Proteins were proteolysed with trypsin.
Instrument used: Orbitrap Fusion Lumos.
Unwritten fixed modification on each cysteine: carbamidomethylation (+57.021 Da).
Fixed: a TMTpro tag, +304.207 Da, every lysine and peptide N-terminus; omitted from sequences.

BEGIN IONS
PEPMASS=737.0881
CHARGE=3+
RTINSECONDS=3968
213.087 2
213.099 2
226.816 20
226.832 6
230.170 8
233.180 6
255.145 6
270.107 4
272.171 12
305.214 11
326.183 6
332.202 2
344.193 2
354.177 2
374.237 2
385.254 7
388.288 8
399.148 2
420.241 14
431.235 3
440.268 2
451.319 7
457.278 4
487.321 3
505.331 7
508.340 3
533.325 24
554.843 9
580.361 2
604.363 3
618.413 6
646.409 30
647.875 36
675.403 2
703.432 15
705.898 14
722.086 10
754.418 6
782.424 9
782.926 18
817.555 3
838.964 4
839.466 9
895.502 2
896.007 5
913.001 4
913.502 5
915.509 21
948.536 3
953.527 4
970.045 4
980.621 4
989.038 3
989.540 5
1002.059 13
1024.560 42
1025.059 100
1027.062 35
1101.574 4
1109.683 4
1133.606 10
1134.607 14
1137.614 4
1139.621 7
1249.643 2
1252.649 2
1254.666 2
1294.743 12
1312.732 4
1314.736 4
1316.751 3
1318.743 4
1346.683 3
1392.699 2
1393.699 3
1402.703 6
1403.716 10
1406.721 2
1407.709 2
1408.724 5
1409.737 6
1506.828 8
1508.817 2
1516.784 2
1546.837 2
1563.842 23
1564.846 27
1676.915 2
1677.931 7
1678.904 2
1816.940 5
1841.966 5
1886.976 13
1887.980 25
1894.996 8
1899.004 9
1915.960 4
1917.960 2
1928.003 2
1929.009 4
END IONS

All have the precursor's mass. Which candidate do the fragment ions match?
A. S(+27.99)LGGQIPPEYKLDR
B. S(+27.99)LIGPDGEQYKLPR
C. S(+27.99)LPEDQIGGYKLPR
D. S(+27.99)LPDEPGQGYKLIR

B = S(+27.99)LIGPDGEQYKLPR. Matching the b and y ions to the spectrum gives 5 for A, 21 for B, 11 for C and 5 for D.

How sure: highly likely
Matched peaks:
272.17	y2
385.25	y3
817.56	y4
980.62	y5
554.84	y6^2
1294.74	y8
647.88	y8^2
1506.83	y10
1563.84	y11
782.42	y11^2
1676.92	y12
838.96	y12^2
895.50	y13^2
420.24	b1
533.33	b2
646.41	b3
703.43	b4
915.51	b6
1101.57	b8
1392.70	b10
913.00	b11^2
255.15	y2-17
505.33	a2
618.41	a3
270.11	int GPD
399.15	int PDGE
305.21	whole tag
896.01	y13^2 isotope
913.50	b11^2 isotope
1393.70	b10 isotope
1564.85	y11 isotope